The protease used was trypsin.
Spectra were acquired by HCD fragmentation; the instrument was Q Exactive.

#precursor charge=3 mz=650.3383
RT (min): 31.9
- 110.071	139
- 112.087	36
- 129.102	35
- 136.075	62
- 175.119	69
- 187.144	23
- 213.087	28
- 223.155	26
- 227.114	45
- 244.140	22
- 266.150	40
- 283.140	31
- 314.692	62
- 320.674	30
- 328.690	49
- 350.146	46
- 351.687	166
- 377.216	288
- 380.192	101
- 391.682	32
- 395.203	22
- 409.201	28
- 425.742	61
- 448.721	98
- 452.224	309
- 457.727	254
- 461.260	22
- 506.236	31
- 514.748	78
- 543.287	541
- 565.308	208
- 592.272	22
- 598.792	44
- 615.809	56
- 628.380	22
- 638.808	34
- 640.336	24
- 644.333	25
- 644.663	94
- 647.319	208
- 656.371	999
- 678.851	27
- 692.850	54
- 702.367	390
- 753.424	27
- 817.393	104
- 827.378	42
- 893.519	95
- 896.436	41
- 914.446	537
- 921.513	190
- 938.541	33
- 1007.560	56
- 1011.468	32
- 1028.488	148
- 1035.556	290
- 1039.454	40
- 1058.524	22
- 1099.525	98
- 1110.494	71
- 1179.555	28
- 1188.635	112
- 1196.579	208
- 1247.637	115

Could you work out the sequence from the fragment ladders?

The precursor at m/z 650.3383, charge 3+, has a neutral mass of 1947.993 Da.

y series from the C-terminal end, starting value H2O + H+ (19.018):
y1 175.119: +156.101 = R
y3 395.203: +220.084 = possibly G + Y (order not shown)
y4 452.224: +57.021 = G
y5 565.308: +113.084 = L/I
y6 702.367: +137.059 = H
y7 817.393: +115.026 = D
y8 914.446: +97.053 = P
y9 1028.488: +114.042 = N
y10 1099.525: +71.037 = A
y11 1196.579: +97.054 = P
Intact peptide (MH+) less the final y ion: 752.42 = an open gap

b series, reading in from the N-terminus, initial value a proton (1.007):
b2 244.140: +243.133 = possibly D + K, or R + S (order not shown)
b ion 543.287: +299.147 = possibly L/I + W (order not shown)
b ion 656.371: +113.084 = L/I
b ion 753.424: +97.053 = P
b ion 921.513: +168.089 = possibly A + P (order not shown)
b ion 1035.556: +114.043 = N
b ion 1247.637: +212.081 = possibly D + P (order not shown)

That gives <243.133><299.147>LPPANPDHLG<220.084>R; these steps do not settle the rest. Read L as L or I.

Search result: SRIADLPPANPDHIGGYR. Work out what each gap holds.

243.133 = SR (calculated 243.133)
299.147 = IAD (calculated 299.148)
220.084 = GY (calculated 220.085)
The whole peptide comes to 1947.992 Da, against 1947.993 measured.

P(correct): 99%
Fragment assignments: [(656.371, "b_6"), (543.287, "b_5"), (914.446, "y_8"), (702.367, "y_6"), (452.224, "y_4"), (1035.556, "b_10"), (377.216, "b_7++"), (457.727, "y_8++"), (647.319, "y_12++"), (1196.579, "y_11"), (565.308, "y_5"), (921.513, "b_9"), (351.687, "y_6++"), (1028.488, "y_9"), (110.071, "imm. H"), (1247.637, "b_12"), (817.393, "y_7"), (380.192, "int PPAN"), (1099.525, "y_10"), (448.721, "y_8-H2O++"), (893.519, "a_9"), (644.663, "precursor-NH3+++"), (514.748, "y_9++"), (175.119, "y_1"), (136.075, "imm. Y"), (425.742, "b_8++"), (1007.560, "a_10"), (615.809, "b_12-NH3++"), (692.850, "b_13++"), (328.690, "b_6++"), (350.146, "int PDH"), (227.114, "b_2-NH3"), (598.792, "y_11++"), (896.436, "y_8-H2O"), (266.150, "int PPA"), (112.087, "imm. R-NH3"), (638.808, "y_12-NH3++"), (1011.468, "y_9-NH3"), (283.140, "int PAN"), (506.236, "y_9-NH3++"), (213.087, "int PD"), (409.201, "y_7++"), (1179.555, "y_11-NH3"), (753.424, "b_7"), (644.333, "precursor-H2O+++"), (461.260, "b_9++"), (628.380, "a_6"), (395.203, "y_3"), (592.272, "int PPANPD"), (244.140, "b_2")]